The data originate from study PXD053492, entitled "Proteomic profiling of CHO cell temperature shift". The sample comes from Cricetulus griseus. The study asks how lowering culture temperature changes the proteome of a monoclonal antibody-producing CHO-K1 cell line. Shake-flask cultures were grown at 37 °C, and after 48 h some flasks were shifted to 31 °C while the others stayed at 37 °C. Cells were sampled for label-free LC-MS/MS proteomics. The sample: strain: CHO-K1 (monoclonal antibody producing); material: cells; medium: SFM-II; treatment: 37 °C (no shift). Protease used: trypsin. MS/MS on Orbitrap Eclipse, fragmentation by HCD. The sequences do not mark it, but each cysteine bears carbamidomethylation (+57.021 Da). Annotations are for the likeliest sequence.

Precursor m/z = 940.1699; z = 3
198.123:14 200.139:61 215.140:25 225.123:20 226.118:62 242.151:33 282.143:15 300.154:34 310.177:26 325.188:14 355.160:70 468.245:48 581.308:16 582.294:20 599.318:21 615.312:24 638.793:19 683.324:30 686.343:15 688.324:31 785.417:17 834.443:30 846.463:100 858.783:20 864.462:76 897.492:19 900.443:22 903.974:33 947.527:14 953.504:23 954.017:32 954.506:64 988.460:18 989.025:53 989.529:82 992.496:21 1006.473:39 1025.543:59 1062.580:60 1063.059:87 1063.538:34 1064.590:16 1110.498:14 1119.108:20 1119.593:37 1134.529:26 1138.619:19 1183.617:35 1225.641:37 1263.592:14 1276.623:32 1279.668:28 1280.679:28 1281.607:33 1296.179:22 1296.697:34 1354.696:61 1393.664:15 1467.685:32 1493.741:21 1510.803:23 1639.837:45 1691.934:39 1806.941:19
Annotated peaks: 310.177 (y2), 1064.590 (y9), 1279.668 (y11), 1691.934 (y15), 846.463 (y15^2), 1806.941 (y16), 903.974 (y16^2), 953.504 (y17^2), 989.025 (y18^2), 1062.580 (y19^2), 1119.108 (y20^2), 1183.617 (y21^2), 1296.179 (y23^2), 325.188 (b3), 582.294 (b5), 200.139 (a2), 282.143 (internal PTT-H2O), 300.154 (internal PTT), 355.160 (internal PQE), 468.245 (internal LPQE), 615.312 (internal PQELF), 686.343 (internal PQELFA), 989.529 (y18^2 isotope), 1280.679 (y11 isotope)
Sequence: NLPQELFAVDPTTISQGLKDDILYK
Probability correct: 0.99
Also possible: n/a
PTMs: none
Formula: C128H204N30O41
Calculated mass: 2817.4800 Da
Mass error: +2.8 ppm
Explained intensity: 41%
Bond coverage: 12 of 24
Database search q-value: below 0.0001
Precursor neutral mass: 2817.488 Da
Likely interfering peptide: IQEGVESLAGYADIFLR [z=2] - 242.151 (b2), 954.506 (y8), 1025.543 (y9), 1138.619 (y10), 1354.696 (y12), 1639.837 (y15)